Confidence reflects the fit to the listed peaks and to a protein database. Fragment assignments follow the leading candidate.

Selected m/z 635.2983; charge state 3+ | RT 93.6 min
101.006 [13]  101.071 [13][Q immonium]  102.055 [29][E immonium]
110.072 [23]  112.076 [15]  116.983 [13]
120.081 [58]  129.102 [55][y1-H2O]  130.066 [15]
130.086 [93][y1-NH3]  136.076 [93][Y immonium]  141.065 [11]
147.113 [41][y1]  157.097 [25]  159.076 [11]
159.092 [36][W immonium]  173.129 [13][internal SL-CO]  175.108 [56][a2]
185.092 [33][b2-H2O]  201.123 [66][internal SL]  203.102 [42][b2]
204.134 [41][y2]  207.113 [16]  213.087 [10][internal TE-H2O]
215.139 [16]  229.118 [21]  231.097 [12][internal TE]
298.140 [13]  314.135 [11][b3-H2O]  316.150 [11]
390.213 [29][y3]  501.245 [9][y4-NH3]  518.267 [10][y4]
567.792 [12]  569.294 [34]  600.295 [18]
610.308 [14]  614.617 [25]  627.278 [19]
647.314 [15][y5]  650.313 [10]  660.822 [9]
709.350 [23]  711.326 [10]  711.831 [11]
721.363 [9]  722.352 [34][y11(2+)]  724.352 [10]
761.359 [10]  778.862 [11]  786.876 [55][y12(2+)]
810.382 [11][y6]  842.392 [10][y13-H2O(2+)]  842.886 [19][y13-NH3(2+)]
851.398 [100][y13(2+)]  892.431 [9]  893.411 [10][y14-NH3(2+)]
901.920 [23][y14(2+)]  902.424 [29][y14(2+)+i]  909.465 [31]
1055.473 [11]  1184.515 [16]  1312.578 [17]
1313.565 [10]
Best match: TTEESLRNYYEQWGK
Assignment confidence: 0.99
Molecular formula: C84H122N22O29
Precursor error: -0.9 ppm
Matched intensity: 63%
From protein: Heterogeneous nuclear ribonucleoproteins A2/B1 (HNRNPA2B1, P22626)
Residues: 32-46
Organism: Homo sapiens
Measured neutral mass: 1902.873 Da
Order taken from the database: S5-Y9

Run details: Species of origin: Homo sapiens. Experimental condition: method: Q Exactive, LC-MS/MS. Fragmentation technique: HCD.